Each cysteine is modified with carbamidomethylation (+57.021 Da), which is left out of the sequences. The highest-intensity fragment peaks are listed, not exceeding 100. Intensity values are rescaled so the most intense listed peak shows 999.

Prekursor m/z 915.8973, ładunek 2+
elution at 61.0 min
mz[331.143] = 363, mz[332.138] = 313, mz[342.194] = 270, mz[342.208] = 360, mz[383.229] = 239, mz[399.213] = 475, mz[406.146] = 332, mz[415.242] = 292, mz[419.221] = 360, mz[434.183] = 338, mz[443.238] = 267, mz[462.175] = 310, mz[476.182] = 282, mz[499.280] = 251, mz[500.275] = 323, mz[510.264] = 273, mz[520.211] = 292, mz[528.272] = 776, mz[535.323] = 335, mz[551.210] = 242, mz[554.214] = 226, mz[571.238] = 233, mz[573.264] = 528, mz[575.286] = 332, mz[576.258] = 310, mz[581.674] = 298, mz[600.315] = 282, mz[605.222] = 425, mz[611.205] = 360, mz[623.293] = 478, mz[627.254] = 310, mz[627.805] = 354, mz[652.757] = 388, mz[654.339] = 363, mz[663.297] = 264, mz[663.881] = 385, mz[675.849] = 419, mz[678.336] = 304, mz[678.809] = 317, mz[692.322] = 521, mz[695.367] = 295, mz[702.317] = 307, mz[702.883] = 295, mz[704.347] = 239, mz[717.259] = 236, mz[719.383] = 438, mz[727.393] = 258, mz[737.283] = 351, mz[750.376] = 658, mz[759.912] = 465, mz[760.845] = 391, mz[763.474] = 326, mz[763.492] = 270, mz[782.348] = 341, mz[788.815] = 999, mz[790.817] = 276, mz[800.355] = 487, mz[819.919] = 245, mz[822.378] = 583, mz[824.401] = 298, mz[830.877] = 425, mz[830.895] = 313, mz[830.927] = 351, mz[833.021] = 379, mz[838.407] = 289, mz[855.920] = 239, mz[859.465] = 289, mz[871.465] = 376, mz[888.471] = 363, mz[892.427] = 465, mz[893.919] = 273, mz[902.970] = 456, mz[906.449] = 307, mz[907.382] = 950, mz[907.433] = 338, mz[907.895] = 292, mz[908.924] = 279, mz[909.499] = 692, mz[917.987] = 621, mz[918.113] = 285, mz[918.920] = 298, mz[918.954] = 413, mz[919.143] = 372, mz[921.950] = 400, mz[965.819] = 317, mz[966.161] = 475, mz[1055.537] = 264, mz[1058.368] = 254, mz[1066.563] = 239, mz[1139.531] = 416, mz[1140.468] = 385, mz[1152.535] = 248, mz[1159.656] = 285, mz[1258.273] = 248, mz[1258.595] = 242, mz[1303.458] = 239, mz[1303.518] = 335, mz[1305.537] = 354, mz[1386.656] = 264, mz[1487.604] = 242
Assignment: [+27.9949]-LISWYDNEYGYSHR, 40%
Peak assignments: 399.213 [y3], 782.348 [y6], 1140.468 [y9], 1303.518 [y10], 788.815 [y12^2+], 342.208 [b3], 528.272 [b4], 510.264 [b4-H2O], 907.382 [parent-NH3^2+]

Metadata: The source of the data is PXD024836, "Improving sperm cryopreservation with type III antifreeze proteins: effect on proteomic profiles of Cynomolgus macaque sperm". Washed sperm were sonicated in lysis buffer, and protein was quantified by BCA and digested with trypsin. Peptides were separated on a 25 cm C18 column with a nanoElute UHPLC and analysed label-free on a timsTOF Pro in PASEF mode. The sample: organism: Macaca fascicularis; material: sperm. Digestion: trypsin. MS used: timsTOF Pro.